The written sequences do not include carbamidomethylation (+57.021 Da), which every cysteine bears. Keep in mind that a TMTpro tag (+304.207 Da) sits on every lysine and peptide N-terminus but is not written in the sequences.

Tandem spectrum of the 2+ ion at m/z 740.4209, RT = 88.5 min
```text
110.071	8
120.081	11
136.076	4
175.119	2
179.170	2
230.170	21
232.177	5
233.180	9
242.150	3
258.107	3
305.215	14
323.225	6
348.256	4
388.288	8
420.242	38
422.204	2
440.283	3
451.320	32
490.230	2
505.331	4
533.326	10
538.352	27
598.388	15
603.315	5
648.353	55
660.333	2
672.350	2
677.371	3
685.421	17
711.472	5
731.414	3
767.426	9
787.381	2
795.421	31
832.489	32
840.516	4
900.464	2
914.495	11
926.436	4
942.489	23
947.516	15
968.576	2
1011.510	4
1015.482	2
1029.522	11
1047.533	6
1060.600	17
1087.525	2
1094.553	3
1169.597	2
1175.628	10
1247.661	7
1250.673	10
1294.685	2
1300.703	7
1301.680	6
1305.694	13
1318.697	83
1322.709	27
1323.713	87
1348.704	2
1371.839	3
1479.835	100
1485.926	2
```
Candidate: DIDFFSK
Assignment confidence: 99%
Molecular formula: C57[13C]14H108N10[15N]4O19
Calculated monoisotopic mass: 1478.8266 Da
Explained intensity: 54%
Bonds covered: 6 of 6
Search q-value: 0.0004
Protein match: Similar to CG31653-PA, isoform CRA_a (Bltp3b, A6IFS5)
Residues: 632-638
Order not shown by the fragments: none
Fragment assignments: 1479.835 is prec+; 648.353 is b3+; 420.242 is b1+; 451.320 is y1+; 832.489 is y4+; 795.421 is b4+; 538.352 is y2+; 942.489 is b5+; 685.421 is y3+; 1060.600 is y6+; 947.516 is y5+; 305.215 is tag ion; 120.081 is imm F; 914.495 is a5+; 1029.522 is b6+; 533.326 is b2+; 767.426 is a4+; 1011.510 is b6-H2O+; 505.331 is a2+; 731.414 is prec-H2O++

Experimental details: In terms of species, the sample is from Rattus norvegicus. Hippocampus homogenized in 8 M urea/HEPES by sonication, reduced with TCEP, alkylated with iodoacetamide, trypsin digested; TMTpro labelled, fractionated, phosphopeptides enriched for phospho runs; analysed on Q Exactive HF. Recorded for this sample: material: hippocampus; time: young adult (8 weeks old at start); tmt mix: ethanol gavage and water gavage rats; fraction: 7. Enzymatic digestion was performed using trypsin. Measurements were performed with Q Exactive HF as the instrument.